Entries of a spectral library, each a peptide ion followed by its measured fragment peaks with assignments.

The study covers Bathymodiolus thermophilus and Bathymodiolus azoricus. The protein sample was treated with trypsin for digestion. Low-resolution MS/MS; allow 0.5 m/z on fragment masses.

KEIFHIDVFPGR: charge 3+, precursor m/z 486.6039
310.02	58	?
319.71	71	?
320.32	37	?
328.17	82	?
329.28	241	y3
358.48	60	?
360.41	80	?
370.99	51	?
376.34	89	?
385.07	102	b6++
402.46	108	y7++
408.01	65	?
413.38	67	?
414.31	58	?
418.06	48	?
419.03	78	?
420.25	37	?
424.78	174	?
425.50	45	?
429.15	45	?
433.82	261	?
434.57	99	?
441.87	62	?
442.54	192	b7++
443.46	36	?
451.65	55	?
454.74	41	?
459.54	61	?
460.51	114	?
461.68	46	?
462.63	67	?
463.73	58	?
464.74	47	?
465.85	63	?
467.98	89	?
468.74	50	?
469.44	101	?
470.82	78	?
471.63	68	?
472.66	57	?
474.28	169	?
475.10	322	?
476.36	250	y4
477.21	270	?
478.06	79	?
479.50	47	?
480.38	166	?
481.28	49	?
518.64	126	?
519.50	67	?
520.79	126	?
521.60	48	?
537.53	91	?
538.43	42	?
543.06	69	?
544.30	71	?
551.41	40	?
553.74	46	?
554.43	146	?
555.10	71	?
557.06	45	?
558.17	48	?
565.34	72	?
566.08	44	?
572.12	73	?
575.36	329	y5
576.37	102	y5 isotope
577.93	67	?
579.82	47	?
580.58	40	?
586.84	44	?
591.19	57	?
601.08	279	y10++
606.55	37	?
610.79	94	?
611.47	174	?
612.47	44	?
614.59	54	?
618.39	64	?
619.50	41	?
622.85	50	?
627.78	162	?
628.64	104	?
636.39	40	?
637.19	68	?
638.41	173	b5-NH3
639.45	41	b5-NH3 isotope
642.92	115	?
654.81	67	?
655.44	215	b5
656.47	324	y11-H2O++
661.75	58	?
665.67	999	y11++
670.41	43	?
678.63	38	?
690.40	522	y6
691.42	166	y6 isotope
802.99	35	?
803.64	68	?
804.59	48	?
Confidence: 99%

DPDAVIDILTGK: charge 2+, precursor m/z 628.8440
186.02	16	?
213.07	82	b2
293.43	17	?
302.19	21	?
305.26	305	y3
306.38	20	?
310.44	74	?
312.46	34	?
328.21	276	b3
371.28	42	?
381.17	32	b4-H2O
383.39	26	?
384.39	15	?
399.23	364	b4
400.39	41	?
410.31	40	?
418.43	135	y4
432.50	20	?
453.36	24	?
470.32	104	a5
480.65	17	?
496.24	36	?
498.24	808	b5
499.35	104	b5 isotope
531.46	107	y5
532.33	56	?
561.86	27	?
571.59	37	?
584.73	38	?
594.64	46	?
597.92	16	?
604.30	36	?
610.30	48	?
611.35	346	b6
612.95	47	?
615.43	19	?
619.83	224	parent-H2O++
620.56	86	?
646.36	299	y6
647.49	91	y6 isotope
654.06	40	?
659.02	45	?
687.75	19	?
707.77	19	?
708.46	26	b7-H2O
718.43	19	?
726.23	142	b7
727.18	35	b7 isotope
735.79	20	?
740.19	16	?
753.17	18	?
753.97	15	?
756.85	20	?
759.46	999	y7
760.54	156	y7 isotope
762.37	64	?
767.29	26	?
769.47	15	?
775.98	15	?
797.99	17	?
802.55	27	?
805.48	25	?
811.76	17	?
812.64	80	?
814.96	16	?
820.69	61	?
822.21	24	?
824.11	22	?
825.09	29	?
826.06	21	?
828.50	33	?
839.28	109	b8
840.39	95	?
841.79	84	?
843.10	16	?
846.61	15	?
851.34	23	?
858.01	126	?
858.71	548	y8
859.60	108	y8 isotope
860.82	28	?
863.57	15	?
869.09	28	?
870.16	17	?
879.49	17	?
899.77	17	?
922.70	21	?
929.62	122	y9
930.48	83	y9 isotope
939.92	26	?
952.44	280	b9
953.50	84	b9 isotope
1005.08	24	?
1022.69	14	?
1026.17	20	?
1044.48	77	?
1053.52	100	b10
1054.39	51	b10 isotope
1065.24	19	?
1069.13	22	?
Confidence: 99%

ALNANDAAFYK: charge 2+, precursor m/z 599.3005
299.22	48	b3
310.25	278	y2
342.21	47	a4
370.27	132	b4
457.29	244	y3
463.34	43	?
484.45	94	?
486.31	64	?
491.52	56	?
497.47	86	?
498.41	181	?
499.42	48	?
500.52	43	?
504.11	49	?
507.33	553	y9++
508.05	73	?
513.23	57	?
513.89	44	?
519.82	47	?
525.35	66	?
528.31	87	y4
532.54	43	?
534.54	63	?
535.80	91	?
536.53	47	?
538.92	111	?
542.65	72	?
547.79	58	?
550.02	181	?
551.20	54	?
552.38	90	?
554.70	45	?
555.53	87	?
556.35	65	?
559.48	50	?
560.25	57	?
561.22	76	?
562.24	77	?
563.19	135	?
563.90	77	?
567.30	257	?
568.15	183	?
569.14	135	?
570.20	118	?
571.63	132	?
572.68	112	?
573.73	80	?
575.55	57	?
576.60	290	?
577.63	190	?
578.74	133	?
579.47	62	?
580.30	90	?
580.94	611	?
581.60	422	?
582.31	158	y5-NH3 or b6-NH3
583.31	52	?
584.99	103	?
587.16	369	?
589.76	999	?
590.58	846	?
591.40	103	?
592.99	62	?
641.38	66	?
653.19	117	b7-NH3
670.06	48	?
689.32	62	?
690.63	269	?
697.22	43	?
706.22	46	?
707.31	65	?
708.32	54	?
714.38	150	y6
724.22	184	?
731.58	62	?
740.09	227	?
741.38	136	b8
742.47	71	b8 isotope
745.69	62	?
759.14	43	?
768.33	43	?
782.20	87	?
784.62	62	?
790.79	58	?
799.12	72	?
828.40	523	y7
829.53	52	y7 isotope
846.70	57	?
869.61	50	?
870.85	93	?
871.52	159	?
888.38	181	b9
899.41	327	y8
900.53	58	y8 isotope
996.42	45	y9-NH3
1013.36	759	y9
1014.55	97	y9 isotope
1033.94	47	?
1051.40	160	b10
1052.49	48	b10 isotope
Confidence: 99%